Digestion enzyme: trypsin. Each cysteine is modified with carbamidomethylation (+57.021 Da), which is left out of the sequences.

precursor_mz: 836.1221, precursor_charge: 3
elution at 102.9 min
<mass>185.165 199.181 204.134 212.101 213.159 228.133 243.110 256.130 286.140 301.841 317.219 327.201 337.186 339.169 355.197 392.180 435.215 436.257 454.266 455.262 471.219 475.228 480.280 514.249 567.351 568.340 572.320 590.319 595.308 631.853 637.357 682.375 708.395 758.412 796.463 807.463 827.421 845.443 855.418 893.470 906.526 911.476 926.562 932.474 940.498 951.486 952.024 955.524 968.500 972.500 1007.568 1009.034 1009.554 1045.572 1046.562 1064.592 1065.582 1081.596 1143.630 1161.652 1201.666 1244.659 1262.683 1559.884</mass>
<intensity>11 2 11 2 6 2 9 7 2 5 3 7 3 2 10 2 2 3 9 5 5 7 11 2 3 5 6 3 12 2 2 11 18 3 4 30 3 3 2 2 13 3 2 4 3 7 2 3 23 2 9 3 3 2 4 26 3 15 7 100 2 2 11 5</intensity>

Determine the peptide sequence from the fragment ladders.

The precursor, m/z 836.1221 with charge state 3+, has neutral mass 2505.344 Da.

y series, read from the C-terminus, starting from water plus a proton (19.018):
y2 204.134: +185.116 = maybe G + K; order not shown
y3 317.219: +113.085 = L/I
y4 480.280: +163.061 = Y
y5 595.308: +115.028 = D
y6 708.395: +113.087 = L/I
y7 807.463: +99.068 = V
y8 906.526: +99.063 = V
y9 1007.568: +101.042 = T
y10 1064.592: +57.024 = G
y11 1161.652: +97.060 = P
y12 1262.683: +101.031 = T
Beyond the last y ion, up to the whole peptide (MH+): 1243.67 = residues left unassigned

b series (read from the N-terminus; start 1.007, a proton):
b2 213.159: +212.152 = maybe L/I + V; order not shown
b3 327.201: +114.042 = N
b4 455.262: +128.061 = Q
b5 568.340: +113.078 = L/I
b7 796.463: +228.123 = maybe D + L/I, or E + V; order not shown
b8 911.476: +115.013 = D
b9 968.500: +57.024 = G
b10 1081.596: +113.096 = L/I
b11 1244.659: +163.063 = Y

That gives (212.152 Da)NQL(228.123 Da)DGLYTPGTVVLDYL(185.116 Da); these steps do not settle the rest. Leu and Ile weigh the same, so both are written L.

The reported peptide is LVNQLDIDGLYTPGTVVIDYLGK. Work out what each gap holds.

The gap of 212.152 is LV, calculated 212.152.
The gap of 228.123 is DI, calculated 228.111.
The gap of 185.116 is GK, calculated 185.116.
Total: 2505.337 Da calculated, 2505.344 Da from the precursor.

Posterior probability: 0.99
Fragment assignments:
204.134	y2
317.219	y3
480.280	y4
595.308	y5
708.395	y6
807.463	y7
906.526	y8
1007.568	y9
1064.592	y10
1161.652	y11
1262.683	y12
631.853	y12(2+)
213.159	b2
327.201	b3
455.262	b4
568.340	b5
796.463	b7
911.476	b8
968.500	b9
1081.596	b10
1244.659	b11
1143.630	y11-H2O
572.320	y11-H2O(2+)
893.470	b8-H2O
951.486	b9-NH3
185.165	a2
243.110	internal NQ
256.130	internal TPG
286.140	internal IDG
355.197	internal PGTV
392.180	internal IDY
454.266	internal PGTVV
471.219	internal NQLD
567.351	internal PGTVVI